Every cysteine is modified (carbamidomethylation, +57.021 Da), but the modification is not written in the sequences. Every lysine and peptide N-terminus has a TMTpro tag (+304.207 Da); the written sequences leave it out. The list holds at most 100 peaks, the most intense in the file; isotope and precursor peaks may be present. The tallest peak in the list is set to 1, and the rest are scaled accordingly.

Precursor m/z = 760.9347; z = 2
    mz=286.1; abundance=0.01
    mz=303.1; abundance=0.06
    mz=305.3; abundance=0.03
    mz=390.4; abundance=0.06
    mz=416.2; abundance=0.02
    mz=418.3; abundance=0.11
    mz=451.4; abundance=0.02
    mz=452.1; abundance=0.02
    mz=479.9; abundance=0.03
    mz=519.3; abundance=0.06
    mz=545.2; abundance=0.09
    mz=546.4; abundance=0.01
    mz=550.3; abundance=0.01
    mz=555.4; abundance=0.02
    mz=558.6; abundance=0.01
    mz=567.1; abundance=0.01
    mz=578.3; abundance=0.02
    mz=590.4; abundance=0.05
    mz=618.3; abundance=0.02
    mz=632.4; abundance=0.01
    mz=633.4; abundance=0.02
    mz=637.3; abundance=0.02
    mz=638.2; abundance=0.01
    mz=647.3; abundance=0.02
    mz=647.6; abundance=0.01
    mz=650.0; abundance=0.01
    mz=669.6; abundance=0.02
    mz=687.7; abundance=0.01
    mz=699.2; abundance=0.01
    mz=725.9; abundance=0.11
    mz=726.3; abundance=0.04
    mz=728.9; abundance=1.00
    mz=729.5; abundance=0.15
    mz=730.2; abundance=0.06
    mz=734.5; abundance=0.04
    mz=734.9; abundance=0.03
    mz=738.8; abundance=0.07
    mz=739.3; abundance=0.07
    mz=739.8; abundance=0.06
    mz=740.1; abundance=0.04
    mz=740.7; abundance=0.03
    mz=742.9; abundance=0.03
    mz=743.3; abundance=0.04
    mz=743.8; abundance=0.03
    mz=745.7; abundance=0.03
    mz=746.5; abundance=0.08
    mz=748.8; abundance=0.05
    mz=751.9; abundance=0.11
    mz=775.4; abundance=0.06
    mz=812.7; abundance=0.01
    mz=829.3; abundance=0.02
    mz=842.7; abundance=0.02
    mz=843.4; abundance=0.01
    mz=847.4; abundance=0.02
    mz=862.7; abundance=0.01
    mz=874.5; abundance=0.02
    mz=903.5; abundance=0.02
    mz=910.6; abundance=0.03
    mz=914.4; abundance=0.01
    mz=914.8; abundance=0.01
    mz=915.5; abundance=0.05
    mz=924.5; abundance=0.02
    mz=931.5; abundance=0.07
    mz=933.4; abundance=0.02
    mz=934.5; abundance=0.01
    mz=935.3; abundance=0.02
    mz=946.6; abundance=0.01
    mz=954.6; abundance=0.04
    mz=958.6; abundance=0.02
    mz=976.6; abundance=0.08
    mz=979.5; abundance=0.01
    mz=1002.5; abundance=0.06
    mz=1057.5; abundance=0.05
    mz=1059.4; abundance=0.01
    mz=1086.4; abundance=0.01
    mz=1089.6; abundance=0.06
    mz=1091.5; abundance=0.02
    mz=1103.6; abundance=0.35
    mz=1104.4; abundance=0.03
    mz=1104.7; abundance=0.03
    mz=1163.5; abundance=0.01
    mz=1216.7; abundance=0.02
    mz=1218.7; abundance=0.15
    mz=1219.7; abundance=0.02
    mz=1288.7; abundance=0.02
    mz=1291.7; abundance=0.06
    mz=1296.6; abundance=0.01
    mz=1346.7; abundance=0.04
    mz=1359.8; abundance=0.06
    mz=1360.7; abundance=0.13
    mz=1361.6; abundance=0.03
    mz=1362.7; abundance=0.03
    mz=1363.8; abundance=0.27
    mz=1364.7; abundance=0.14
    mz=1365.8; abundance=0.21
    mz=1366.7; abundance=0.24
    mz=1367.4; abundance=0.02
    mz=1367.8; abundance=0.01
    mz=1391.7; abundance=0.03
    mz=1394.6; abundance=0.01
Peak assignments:
303.1,y2
545.2,y4
775.4,y6
931.5,y8
1002.5,y9
1103.6,y10
418.3,b1
519.3,b2
590.4,b3
647.3,b4
746.5,b5
847.4,b6
976.6,b7
1089.6,b8
1218.7,b9
1346.7,b10
729.5,b5-NH3
390.4,a1
751.9,precursor-H2O^2+
546.4,y4 isotope
1104.4,y10 isotope
1219.7,b9 isotope
Shortlist:
  ITAGVTELEQR (secure, 99%)
Calculated mass: 1519.8531 Da; Error: +1.2 ppm; Matched intensity: 31%; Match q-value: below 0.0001; From protein: SWIM-type domain-containing protein (KY5_4893c, A0A291QDX7); Protein positions: 107-117; Taxon: Streptomyces formicae; Order not fixed by the main ion series: none

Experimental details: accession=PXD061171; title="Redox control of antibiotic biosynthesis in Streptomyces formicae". Sample species: Streptomyces formicae. Sample conditions: material: whole-cell biomass; medium: SFM agar; time: 5 days growth. Enzyme: trypsin. Spectra were recorded on Orbitrap Eclipse using CID fragmentation. MS2 resolution: low (0.5 m/z tolerance).